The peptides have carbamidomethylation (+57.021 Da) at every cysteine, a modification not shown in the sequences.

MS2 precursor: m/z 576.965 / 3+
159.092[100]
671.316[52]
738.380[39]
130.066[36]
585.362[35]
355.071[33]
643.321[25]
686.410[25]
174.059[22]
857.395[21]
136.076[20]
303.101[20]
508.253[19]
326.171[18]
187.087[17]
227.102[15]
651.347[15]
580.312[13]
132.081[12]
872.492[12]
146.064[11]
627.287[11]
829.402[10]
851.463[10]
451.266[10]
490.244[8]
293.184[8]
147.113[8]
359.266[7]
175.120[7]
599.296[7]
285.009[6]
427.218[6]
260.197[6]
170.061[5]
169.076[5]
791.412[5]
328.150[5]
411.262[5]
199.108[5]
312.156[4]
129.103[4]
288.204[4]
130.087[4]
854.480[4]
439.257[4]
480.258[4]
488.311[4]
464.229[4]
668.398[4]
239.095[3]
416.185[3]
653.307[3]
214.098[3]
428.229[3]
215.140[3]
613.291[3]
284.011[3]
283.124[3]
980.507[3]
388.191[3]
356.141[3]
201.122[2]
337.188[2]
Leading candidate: RSYTYWWTPEVIK
P(correct): 99%
Other contenders: n/a
Modified residues: none
Molecular formula: C84H117N19O21
Bonds covered: 9 of 12
Protein's organism: Homo sapiens
Measured neutral mass: 1727.873 Da
Order taken from the database: R1-T4
Peak labels:
y1-H2O 129.103
y1-NH3 130.087
imm. Y 136.076
y1 147.113
imm. W 159.092
int(TP) 199.108
int(PE) 227.102
y2 260.197
y5++ 293.184
int(PEV) 326.171
int(TPE) 328.150
y3 359.266
int(TPEV) 427.218
int(PEVI) 439.257
a4 480.258
y4 488.311
b4-H2O 490.244
b4 508.253
y5 585.362
a5 643.321
b5-H2O 653.307
y6-H2O 668.398
b5 671.316
y6 686.410
a6 829.402
y7-H2O 854.480
b6 857.395
y7 872.492

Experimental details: The sample material stems from Homo sapiens. enzyme=trypsin. Precursor fragmentation: HCD.